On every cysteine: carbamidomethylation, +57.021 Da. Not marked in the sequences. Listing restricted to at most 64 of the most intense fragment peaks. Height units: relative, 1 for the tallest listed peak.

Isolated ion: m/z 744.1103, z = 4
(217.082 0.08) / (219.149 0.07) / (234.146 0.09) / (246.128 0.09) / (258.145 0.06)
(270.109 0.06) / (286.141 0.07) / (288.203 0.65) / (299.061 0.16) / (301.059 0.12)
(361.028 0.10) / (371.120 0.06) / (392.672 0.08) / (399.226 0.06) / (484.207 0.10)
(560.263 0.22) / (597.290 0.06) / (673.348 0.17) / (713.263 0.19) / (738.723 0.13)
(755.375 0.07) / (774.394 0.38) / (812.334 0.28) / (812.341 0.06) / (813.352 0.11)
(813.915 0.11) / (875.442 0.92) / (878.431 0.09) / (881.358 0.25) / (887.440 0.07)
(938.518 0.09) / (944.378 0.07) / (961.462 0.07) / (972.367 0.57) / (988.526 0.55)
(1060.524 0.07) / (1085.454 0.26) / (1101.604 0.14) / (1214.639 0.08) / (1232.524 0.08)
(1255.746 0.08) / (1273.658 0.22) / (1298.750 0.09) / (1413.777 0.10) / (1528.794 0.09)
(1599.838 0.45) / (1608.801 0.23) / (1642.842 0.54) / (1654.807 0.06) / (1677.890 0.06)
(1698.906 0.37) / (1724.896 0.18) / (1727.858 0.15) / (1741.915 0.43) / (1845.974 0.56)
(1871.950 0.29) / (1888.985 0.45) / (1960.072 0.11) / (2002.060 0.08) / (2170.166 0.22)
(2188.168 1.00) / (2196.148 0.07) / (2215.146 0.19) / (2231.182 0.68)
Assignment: TAHGCEGVCIFVNDDGSRPVLEELK(+43.01)K, probability 30%
Measured neutral mass: 2972.412 Da
Fragment matches: 1298.75 is y11 | 1413.78 is y12 | 1528.79 is y13 | 1642.84 is y14 | 1741.92 is y15 | 1888.99 is y16 | 2002.06 is y17 | 713.26 is b7 | 812.33 is b8 | 972.37 is b9 | 1085.45 is b10 | 1232.52 is b11 | 1724.90 is y15-NH3 | 1871.95 is y16-NH3 | 944.38 is a9 | 286.14 is int EGV

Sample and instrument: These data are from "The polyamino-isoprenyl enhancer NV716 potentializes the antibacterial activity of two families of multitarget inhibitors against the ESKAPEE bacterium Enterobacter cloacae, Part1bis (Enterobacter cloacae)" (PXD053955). Source organism: Enterobacter cloacae. The proteins were cleaved with trypsin. Run on Q Exactive Plus. Fragment m/z values are singly charged equivalents where a charge could be assigned, and as recorded otherwise.